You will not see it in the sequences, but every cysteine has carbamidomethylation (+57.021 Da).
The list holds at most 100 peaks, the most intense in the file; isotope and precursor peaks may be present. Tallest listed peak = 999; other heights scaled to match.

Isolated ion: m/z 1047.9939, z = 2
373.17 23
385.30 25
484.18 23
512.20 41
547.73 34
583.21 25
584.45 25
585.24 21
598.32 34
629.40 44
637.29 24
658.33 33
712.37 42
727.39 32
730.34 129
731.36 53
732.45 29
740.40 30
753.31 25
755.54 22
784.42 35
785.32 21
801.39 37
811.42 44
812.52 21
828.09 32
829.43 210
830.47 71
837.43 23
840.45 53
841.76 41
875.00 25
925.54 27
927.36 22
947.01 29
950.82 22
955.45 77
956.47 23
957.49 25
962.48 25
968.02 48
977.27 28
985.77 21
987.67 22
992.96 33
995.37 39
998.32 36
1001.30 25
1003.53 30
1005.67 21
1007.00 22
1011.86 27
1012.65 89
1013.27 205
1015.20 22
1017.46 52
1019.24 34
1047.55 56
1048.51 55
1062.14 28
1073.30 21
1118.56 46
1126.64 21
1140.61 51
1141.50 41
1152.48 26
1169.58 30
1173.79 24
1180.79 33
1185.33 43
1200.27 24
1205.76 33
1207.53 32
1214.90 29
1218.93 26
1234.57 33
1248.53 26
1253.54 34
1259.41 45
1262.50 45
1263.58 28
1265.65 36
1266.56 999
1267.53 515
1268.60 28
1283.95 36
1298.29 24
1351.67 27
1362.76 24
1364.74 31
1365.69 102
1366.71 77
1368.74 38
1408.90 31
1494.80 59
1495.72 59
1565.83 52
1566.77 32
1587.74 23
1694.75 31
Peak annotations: 598.32: y5 | 727.39: y6 +E | 840.45: y7 +L | 955.45: y8 +D | 1169.58: y10 +DV | 1266.56: y11 +P | 1365.69: y12 +V | 1494.80: y13 +E | 1565.83: y14 +A | 1694.75: y15 +E | 730.34: b7 | 829.43: b8 +V | 1140.61: b11 +PDV | 1368.74: b13 +DL | 512.20: b5-H2O | 712.37: b7-H2O | 811.42: b8-H2O | 373.17: a4 | 801.39: a8 | 731.36: b7 13C | 812.52: b8-H2O 13C | 830.47: b8 13C | 956.47: y8 13C | 1141.50: b11 13C | 1267.53: y11 13C | 1366.71: y12 13C | 1495.72: y13 13C | 1566.77: y14 13C
Leading candidate: GPFVEAEVPDVDLECPDAK[Label:13C(6)15N(2)]
Reliability: confident
PTMs: a heavy SILAC label on K19
Molecular formula: C85[13C]6H139N19[15N]2O33S
Error: +1.2 ppm
Share of listed intensity explained: 55%
Bonds covered: 10 of 18
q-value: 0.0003
Protein: Neuroblast differentiation-associated protein AHNAK (AHNAK, Q09666)
Protein positions: 1819-1837
Organism: Homo sapiens
Precursor neutral mass: 2093.973 Da
Residues whose order the peaks leave open: G1-V4, D10-V11, C15-K19

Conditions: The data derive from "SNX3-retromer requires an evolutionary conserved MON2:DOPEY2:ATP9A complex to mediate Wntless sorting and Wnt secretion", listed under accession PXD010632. The sample was prepared from Homo sapiens. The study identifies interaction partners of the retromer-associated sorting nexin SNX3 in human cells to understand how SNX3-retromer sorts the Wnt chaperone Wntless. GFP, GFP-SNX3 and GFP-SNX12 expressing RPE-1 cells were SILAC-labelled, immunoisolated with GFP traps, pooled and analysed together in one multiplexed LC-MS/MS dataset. The sample: strain: RPE-1; material: cell lysate; extract: GFP nanotrap immunoprecipitation; silac channels: GFP (light), GFP-SNX3 (medium), GFP-SNX12 (heavy). Digestion: trypsin. MS instrument: LTQ Orbitrap Velos | fragmentation: CID. Fragments were measured at unit resolution, so match them within 0.5 m/z.